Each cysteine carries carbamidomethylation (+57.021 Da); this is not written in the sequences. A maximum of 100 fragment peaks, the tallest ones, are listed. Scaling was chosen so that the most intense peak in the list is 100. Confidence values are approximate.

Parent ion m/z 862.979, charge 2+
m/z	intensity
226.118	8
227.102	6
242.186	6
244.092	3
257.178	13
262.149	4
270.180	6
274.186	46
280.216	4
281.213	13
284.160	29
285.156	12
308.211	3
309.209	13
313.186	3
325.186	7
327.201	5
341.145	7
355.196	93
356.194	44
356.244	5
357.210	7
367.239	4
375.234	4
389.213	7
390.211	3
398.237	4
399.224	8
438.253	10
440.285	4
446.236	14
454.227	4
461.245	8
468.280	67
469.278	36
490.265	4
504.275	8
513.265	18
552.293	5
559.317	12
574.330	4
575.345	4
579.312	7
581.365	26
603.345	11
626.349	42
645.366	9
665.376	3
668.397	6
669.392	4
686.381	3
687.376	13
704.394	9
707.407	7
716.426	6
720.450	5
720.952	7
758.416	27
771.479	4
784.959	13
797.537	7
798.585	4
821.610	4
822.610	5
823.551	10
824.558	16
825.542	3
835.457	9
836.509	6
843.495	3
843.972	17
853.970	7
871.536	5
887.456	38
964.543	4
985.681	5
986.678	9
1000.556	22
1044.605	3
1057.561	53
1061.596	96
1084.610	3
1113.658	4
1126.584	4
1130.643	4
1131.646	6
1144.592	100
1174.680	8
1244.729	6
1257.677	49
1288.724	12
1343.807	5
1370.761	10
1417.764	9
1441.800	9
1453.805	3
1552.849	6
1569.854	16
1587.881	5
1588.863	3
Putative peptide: [+42.0106]-IQALISGIEAQLGDVR - almost certain, 99%
Elemental formula: C75H129N21O25
Calculated mass: 1723.9468 Da
Bond coverage: 13 of 15
Organism: Homo sapiens
Fragment matches:
| m/z | ion |
|---|---|
| 274.186 | y2 |
| 389.213 | y3 |
| 446.236 | y4 |
| 559.317 | y5 |
| 687.376 | y6 |
| 758.416 | y7 |
| 887.456 | y8 |
| 1057.561 | y10 |
| 1144.592 | y11 |
| 1257.677 | y12 |
| 1370.761 | y13 |
| 1441.800 | y14 |
| 1569.854 | y15 |
| 284.160 | b2 |
| 355.196 | b3 |
| 468.280 | b4 |
| 581.365 | b5 |
| 668.397 | b6 |
| 1126.584 | y11-H2O |
| 707.407 | b7-H2O |
| 327.201 | a3 |
| 440.285 | a4 |
| 853.970 | precursor-H2O^2 |
| 313.186 | int(QAL) |

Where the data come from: The material is from Homo sapiens. Recorded for this sample: strain: BT-474; material: cultured breast cancer cells; extract: full proteome, hydrophilic strong anion exchange fractionation; fraction: 11. Fragment ions were generated by HCD.